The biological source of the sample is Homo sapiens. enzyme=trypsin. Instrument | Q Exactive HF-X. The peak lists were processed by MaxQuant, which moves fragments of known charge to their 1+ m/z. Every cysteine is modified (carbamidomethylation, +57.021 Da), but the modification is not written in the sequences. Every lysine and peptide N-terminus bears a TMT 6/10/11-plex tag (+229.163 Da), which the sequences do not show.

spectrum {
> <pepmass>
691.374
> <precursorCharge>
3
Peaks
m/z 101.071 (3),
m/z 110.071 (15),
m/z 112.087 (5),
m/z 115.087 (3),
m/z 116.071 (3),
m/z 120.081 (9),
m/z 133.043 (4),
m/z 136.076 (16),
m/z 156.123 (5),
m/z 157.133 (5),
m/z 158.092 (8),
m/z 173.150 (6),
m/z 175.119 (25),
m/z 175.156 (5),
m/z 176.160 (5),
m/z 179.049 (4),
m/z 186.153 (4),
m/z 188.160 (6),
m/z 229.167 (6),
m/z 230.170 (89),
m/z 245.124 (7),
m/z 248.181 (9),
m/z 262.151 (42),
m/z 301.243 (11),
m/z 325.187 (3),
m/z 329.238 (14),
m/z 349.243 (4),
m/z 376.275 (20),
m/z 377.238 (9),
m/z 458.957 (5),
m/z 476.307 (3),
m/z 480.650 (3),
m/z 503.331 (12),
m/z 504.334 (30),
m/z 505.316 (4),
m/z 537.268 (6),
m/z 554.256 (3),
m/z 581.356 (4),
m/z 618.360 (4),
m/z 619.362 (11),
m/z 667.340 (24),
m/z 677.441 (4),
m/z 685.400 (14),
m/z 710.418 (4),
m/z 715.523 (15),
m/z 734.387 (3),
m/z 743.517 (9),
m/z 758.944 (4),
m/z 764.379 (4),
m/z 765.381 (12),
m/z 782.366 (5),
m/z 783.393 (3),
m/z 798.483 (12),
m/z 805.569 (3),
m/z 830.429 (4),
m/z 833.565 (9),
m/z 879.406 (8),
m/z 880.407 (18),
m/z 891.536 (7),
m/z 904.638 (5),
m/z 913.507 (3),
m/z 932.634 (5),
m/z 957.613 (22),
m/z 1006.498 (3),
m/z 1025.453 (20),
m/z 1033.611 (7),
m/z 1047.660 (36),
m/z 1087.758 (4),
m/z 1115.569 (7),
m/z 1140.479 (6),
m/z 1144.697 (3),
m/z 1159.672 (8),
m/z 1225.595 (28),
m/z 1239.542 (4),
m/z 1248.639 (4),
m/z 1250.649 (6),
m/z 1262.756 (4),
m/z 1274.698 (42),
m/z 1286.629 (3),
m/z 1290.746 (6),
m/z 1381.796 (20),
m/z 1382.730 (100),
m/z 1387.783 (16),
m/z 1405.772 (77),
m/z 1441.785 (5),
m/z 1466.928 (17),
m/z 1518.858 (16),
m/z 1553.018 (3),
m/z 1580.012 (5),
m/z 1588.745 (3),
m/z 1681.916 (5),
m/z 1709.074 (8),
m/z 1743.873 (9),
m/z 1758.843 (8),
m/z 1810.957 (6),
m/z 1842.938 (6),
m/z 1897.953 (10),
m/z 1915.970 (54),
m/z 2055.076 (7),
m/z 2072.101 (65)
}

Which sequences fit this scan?
VFKVDNEDIYESR
How sure: confident, 99%

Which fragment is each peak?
{"112.087": "immonium R-NH3", "120.081": "immonium F", "136.076": "immonium Y", "158.092": "y1-NH3", "175.119": "y1", "230.170": "cleaved tag", "245.124": "y2-NH3", "262.151": "y2", "301.243": "a1", "329.238": "b1", "476.307": "b2", "554.256": "y4", "581.356": "b6++", "667.340": "y5", "782.366": "y6", "805.569": "a3", "833.565": "b3", "904.638": "a4", "932.634": "b4", "1025.453": "y8", "1047.660": "b5", "1140.479": "y9", "1239.542": "y10", "1262.756": "a7", "1290.746": "b7", "1405.772": "b8", "1518.858": "b9", "1681.916": "b10", "1743.873": "y12", "1810.957": "b11", "2072.101": "p"}